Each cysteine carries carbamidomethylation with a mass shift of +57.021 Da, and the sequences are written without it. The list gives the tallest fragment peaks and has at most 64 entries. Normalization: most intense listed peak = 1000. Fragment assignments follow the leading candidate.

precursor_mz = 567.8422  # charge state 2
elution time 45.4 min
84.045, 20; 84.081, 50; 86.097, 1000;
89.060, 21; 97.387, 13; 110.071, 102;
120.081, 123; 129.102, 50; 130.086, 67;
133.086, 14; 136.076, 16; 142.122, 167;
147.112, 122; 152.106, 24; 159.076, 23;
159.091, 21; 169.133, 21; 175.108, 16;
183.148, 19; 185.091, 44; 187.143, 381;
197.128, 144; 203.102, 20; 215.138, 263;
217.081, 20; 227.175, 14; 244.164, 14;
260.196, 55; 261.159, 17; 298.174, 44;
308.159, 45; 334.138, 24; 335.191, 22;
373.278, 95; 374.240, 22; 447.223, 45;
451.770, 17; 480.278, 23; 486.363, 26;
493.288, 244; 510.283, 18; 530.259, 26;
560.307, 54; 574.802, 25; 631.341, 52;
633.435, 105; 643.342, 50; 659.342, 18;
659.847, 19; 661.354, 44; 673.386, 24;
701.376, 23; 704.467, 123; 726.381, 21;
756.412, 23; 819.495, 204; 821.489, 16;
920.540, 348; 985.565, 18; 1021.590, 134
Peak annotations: 86.097 imm. L/I, 187.143 a2, 920.540 y8, 215.138 b2, 819.495 y7, 197.128 b2-H2O, 1021.590 y9, 120.081 imm. F, 704.467 y6, 147.112 y1, 633.435 y5, 373.278 y3, 130.086 y1-NH3, 260.196 y2, 84.081 imm. K-NH3, 129.102 y1-H2O, 447.223 internal-N[+0.9840]AFL, 298.174 b3-H2O, 185.091 internal-TT-H2O, 486.363 y4, 334.138 internal-N[+0.9840]AF, 374.240 internal-FLI, 217.081 internal-TN[+0.9840], 203.102 internal-TT, 261.159 internal-FL, 451.770 y8-H2O++, 175.108 internal-TT-CO, 227.175 internal-LI
Peptide call: ITTN[+0.9840]AFLILK, 0.99
Formula: C54H91N11O15 | Calculated monoisotopic mass: 1133.6696 Da | Precursor mass error: +0.2 ppm | Explained intensity: 74% | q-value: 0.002 | Observed mass: 1133.670 Da | Residues the ladder does not order: none

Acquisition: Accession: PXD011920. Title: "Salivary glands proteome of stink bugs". Recorded for this sample: material: salivary glands (mature females); extract: soluble protein, trypsin digest. Proteins were cut into peptides with trypsin. The peptides were measured on Q Exactive Plus.